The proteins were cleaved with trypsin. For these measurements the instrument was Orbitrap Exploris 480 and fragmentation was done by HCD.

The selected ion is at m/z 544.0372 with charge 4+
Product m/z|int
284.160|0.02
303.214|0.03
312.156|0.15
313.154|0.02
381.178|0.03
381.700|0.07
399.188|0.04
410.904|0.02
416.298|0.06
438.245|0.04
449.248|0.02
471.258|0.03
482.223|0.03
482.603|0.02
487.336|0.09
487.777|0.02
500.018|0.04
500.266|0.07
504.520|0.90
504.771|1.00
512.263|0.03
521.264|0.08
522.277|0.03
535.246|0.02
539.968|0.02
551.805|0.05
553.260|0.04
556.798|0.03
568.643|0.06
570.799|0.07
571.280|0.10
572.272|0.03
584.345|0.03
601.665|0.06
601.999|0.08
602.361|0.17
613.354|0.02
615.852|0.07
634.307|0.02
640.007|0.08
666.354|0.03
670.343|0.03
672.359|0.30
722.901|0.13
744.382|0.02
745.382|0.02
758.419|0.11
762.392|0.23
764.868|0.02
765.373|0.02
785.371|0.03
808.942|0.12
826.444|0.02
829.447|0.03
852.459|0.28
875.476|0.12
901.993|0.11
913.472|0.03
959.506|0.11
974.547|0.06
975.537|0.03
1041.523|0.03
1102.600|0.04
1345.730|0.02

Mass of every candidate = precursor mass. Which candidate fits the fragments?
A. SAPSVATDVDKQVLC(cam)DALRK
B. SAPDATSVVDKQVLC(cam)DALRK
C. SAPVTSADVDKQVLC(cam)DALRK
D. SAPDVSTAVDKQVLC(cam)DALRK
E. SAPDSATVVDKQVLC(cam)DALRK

D. The matched b and y ions number 20 for A, 22 for B, 20 for C, 26 for D and 22 for E.

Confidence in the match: firm
Fragment assignments:
y2 303.214
y3 416.298
y4 487.336
y5 602.361
y6 762.392
y6^2 381.700
y7 875.476
y7^2 438.245
y8 974.547
y8^2 487.777
y9 1102.600
y9^2 551.805
y10^2 615.852
y10^3 410.904
y11 1345.730
y11^3 449.248
y12^2 722.901
y13^2 758.419
y14^2 808.942
y15^2 852.459
y15^3 568.643
y16^2 901.993
y16^3 601.665
y17^2 959.506
y17^3 640.007
y18^3 672.359
y18^4 504.520
y19^4 522.277
y6-H2O 744.382
internal-PDV 312.156
internal-PDVS 399.188
internal-VDKQ 471.258
y18^4+i 504.771
y16^3+i 601.999